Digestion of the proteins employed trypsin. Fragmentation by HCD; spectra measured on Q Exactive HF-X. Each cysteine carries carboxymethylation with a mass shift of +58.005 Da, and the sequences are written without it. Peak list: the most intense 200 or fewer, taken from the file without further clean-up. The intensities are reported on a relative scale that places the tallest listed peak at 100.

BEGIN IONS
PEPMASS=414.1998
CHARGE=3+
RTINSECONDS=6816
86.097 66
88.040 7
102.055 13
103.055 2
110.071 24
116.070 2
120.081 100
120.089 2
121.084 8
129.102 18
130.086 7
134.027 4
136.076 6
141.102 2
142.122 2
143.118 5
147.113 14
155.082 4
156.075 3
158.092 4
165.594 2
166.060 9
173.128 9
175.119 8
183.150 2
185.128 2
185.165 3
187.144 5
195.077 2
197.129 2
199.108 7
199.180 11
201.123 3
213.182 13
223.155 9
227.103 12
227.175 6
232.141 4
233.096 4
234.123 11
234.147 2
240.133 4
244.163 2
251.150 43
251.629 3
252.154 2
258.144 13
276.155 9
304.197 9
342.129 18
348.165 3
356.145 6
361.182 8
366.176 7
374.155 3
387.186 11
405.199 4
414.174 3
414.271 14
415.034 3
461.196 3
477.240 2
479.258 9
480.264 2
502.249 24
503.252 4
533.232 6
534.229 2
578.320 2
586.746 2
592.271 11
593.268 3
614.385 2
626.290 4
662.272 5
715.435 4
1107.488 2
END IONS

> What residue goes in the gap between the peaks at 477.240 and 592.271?
The spacing of 115.031 matches aspartate (D), whose residue mass is 115.027.

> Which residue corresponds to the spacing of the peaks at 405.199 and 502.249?
The observed gap, 97.050, agrees with the residue mass of proline (P), 97.053.

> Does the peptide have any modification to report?
Nope.

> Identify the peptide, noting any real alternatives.
LHPEDFPEEK - very high, 99%

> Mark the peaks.
147.113 [y1], 276.155 [y2], 405.199 [y3], 502.249 [y4], 251.629 [y4²⁺], 251.150 [b2], 477.240 [b4], 592.271 [b5], 129.102 [y1-H2O], 130.086 [y1-NH3], 258.144 [y2-H2O], 387.186 [y3-H2O], 223.155 [a2], 199.108 [internal-PE-CO], 227.103 [internal-PE], 342.129 [internal-PED], 356.145 [internal-PEE], 86.097 [imm L/I], 88.040 [imm D], 102.055 [imm E], 110.071 [imm H], 120.081 [imm F], 121.084 [imm F+i], 252.154 [b2+i], 503.252 [y4+i]

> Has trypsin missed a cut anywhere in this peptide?
No missed cleavages.

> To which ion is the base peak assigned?
The ion observed at m/z 120.081 is imm F. It represents the immonium ion of phenylalanine.